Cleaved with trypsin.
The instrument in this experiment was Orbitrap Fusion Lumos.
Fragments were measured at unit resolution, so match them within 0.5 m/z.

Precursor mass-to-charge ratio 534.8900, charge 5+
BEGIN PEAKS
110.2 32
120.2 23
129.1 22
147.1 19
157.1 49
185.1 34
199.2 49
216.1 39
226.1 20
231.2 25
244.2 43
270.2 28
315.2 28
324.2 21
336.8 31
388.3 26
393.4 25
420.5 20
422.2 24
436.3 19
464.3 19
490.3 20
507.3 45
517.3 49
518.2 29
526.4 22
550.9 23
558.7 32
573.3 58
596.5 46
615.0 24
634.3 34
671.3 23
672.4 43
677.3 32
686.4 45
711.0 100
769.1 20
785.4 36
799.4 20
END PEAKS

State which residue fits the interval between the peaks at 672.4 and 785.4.
The gap comes to 113.0. The residue that fits is leucine or isoleucine (L/I), residue mass 113.1.

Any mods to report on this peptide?
No modifications to list.

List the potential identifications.
NEALITEILHDHAIDTVIHFAGLK
Chance of being right: 99%
Next best: n/a

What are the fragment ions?
147.1: y(1) +K
388.3: y(4) +AGL
672.4: y(6) +HF
336.8: y(6)^2+
785.4: y(7) +I
393.4: y(7)^2+
550.9: y(10)^2+ +DTV
769.1: y(14)^2+
558.7: y(15)^3+ +H
634.3: y(17)^3+ +IL
677.3: y(18)^3+ +E
711.0: y(19)^3+ +T
244.2: b(2) +NE
315.2: b(3) +A
129.1: y(1)-H2O
517.3: y(5)-H2O
226.1: b(2)-H2O
216.1: a(2)
596.5: y(16)^3+ or b(16)^3+
110.2: Imm-H
120.2: Imm-F

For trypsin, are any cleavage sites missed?
There are none.

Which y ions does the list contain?
y1, y4, y6, y7, y10, y14, y15, y17, y18 and y19.